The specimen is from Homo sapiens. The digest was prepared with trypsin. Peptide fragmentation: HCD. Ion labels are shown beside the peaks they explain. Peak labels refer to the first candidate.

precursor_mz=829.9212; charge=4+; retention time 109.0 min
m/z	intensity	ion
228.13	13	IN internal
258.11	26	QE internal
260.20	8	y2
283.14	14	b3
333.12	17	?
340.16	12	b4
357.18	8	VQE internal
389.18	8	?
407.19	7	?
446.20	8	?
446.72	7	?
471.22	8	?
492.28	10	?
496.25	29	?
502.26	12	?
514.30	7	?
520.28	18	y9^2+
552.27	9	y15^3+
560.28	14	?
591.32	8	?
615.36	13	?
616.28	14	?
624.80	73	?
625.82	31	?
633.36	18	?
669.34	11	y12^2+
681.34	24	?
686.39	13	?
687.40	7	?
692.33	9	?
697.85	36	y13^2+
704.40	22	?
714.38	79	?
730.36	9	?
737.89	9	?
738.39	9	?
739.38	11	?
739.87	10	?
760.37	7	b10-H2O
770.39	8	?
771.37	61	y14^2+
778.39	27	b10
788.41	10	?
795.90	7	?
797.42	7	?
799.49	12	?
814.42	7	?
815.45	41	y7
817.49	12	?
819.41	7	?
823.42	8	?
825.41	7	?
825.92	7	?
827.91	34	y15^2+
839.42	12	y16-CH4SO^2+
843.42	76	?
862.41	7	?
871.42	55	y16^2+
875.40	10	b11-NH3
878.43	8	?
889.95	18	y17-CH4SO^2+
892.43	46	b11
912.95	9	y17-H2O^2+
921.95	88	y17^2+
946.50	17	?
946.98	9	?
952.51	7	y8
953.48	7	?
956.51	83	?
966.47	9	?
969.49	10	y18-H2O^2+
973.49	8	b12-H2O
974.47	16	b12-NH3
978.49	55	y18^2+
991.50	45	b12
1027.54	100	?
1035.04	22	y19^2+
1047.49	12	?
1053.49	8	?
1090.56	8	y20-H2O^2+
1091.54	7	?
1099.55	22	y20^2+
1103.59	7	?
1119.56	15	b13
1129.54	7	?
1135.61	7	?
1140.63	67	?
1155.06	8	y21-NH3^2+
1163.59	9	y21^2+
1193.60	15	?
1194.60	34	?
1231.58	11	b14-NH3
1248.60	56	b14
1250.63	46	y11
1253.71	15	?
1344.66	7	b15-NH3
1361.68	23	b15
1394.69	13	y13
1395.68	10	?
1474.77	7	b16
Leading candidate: GPQGPGGGGINVQEILTSIM(ox)GSPNSHPSEELLK, probability 0.99
PTMs: oxidation on M20; Formula: C141H230N40O50S; Theoretical neutral mass: 3315.6405 Da; Mass error: +4.6 ppm; Share of listed intensity explained: 47%; Bonds covered: 19 of 32; Protein: Serine/threonine-protein phosphatase 1 regulatory subunit 10 (PPP1R10, Q96QC0); Protein positions: 570-602; Taxon: Homo sapiens